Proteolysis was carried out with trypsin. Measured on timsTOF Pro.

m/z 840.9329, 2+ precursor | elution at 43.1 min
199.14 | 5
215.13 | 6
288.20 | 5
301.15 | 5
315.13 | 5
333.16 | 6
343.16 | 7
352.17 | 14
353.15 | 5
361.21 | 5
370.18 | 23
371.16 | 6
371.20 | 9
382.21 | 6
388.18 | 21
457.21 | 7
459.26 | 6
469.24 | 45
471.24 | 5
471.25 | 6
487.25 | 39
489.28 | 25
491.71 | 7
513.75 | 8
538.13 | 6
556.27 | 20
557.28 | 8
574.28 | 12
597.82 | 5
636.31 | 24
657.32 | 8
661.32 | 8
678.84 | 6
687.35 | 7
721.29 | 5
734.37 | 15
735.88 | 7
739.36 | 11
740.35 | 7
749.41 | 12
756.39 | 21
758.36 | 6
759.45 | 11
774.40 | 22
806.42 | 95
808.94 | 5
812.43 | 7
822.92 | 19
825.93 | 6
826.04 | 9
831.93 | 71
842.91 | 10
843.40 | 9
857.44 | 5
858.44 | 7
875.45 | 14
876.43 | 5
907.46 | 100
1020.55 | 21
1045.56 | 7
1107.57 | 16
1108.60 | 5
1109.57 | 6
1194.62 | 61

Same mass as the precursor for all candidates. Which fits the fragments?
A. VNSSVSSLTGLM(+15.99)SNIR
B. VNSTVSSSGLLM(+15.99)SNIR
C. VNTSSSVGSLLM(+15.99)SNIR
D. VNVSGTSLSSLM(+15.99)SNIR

A = VNSSVSSLTGLM(+15.99)SNIR.

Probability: 99%
Fragment annotation: y2 at 288.20; y4 at 489.28; y5 at 636.31; y6 at 749.41; y7 at 806.42; y8 at 907.46; y9 at 1020.55; y10 at 1107.57; y11 at 1194.62; y11^2 at 597.82; y14^2 at 734.37; b3 at 301.15; b4 at 388.18; b5 at 487.25; b6 at 574.28; b7 at 661.32; b8 at 774.40; b9 at 875.45; b11 at 1045.56; b4-H2O at 370.18; b4-NH3 at 371.16; b5-H2O at 469.24; b6-H2O at 556.27; b8-H2O at 756.39; b9-H2O at 857.44; b9-NH3 at 858.44; a5 at 459.26; precursor-H2O^2 at 831.93